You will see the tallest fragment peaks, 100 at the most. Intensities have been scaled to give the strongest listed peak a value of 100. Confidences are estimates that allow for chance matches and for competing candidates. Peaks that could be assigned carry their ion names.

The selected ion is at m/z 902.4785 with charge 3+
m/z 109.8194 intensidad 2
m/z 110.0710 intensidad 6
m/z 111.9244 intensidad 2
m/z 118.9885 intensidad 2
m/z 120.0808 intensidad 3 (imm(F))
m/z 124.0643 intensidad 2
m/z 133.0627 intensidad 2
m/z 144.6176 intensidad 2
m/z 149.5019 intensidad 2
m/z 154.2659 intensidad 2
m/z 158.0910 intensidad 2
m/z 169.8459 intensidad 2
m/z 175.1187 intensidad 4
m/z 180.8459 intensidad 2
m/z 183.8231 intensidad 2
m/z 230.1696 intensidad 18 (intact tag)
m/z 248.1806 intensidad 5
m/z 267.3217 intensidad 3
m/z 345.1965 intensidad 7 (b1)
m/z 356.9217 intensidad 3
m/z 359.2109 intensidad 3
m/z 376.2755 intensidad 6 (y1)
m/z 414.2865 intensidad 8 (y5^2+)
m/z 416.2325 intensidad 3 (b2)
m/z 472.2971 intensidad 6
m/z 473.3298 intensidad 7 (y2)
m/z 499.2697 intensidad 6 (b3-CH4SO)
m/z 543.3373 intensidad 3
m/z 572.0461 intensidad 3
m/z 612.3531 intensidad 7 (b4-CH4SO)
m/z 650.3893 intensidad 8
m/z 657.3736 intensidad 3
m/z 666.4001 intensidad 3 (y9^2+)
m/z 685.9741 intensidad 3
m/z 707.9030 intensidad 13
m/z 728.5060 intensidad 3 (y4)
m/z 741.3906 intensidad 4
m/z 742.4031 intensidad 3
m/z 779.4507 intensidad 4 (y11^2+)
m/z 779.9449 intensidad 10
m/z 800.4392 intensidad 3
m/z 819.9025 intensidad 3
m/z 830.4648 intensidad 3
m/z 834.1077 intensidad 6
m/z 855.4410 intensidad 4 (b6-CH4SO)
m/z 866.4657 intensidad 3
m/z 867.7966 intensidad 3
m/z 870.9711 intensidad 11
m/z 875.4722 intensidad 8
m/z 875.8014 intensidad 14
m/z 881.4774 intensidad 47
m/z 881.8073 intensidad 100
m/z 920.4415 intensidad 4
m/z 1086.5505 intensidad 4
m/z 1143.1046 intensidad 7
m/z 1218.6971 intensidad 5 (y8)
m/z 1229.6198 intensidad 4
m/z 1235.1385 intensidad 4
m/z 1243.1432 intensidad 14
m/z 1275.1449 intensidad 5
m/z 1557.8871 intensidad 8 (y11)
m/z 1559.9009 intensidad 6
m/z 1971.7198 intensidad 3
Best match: (tmt)-DAM(ox)LENQTPELFEDVVRPK(tmt)
Match confidence: 90%
Modifications: a TMT 6/10/11-plex tag on the N-terminus, oxidation on M3 and a TMT 6/10/11-plex tag on K19; Monoisotopic mass: 2704.4148 Da; Share of listed intensity explained: 20%; Cleavages seen: 9 of 18; Taxon: Felis catus; Measured neutral mass: 2704.414 Da; Order not fixed by the main ion series: M3-T8, P9-E10, F12-D14, V16-R17

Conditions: Taxon: Felis catus. Sample details: material: kidney medulla. Proteins were subjected to digestion with trypsin. Instrument = Orbitrap Fusion Lumos.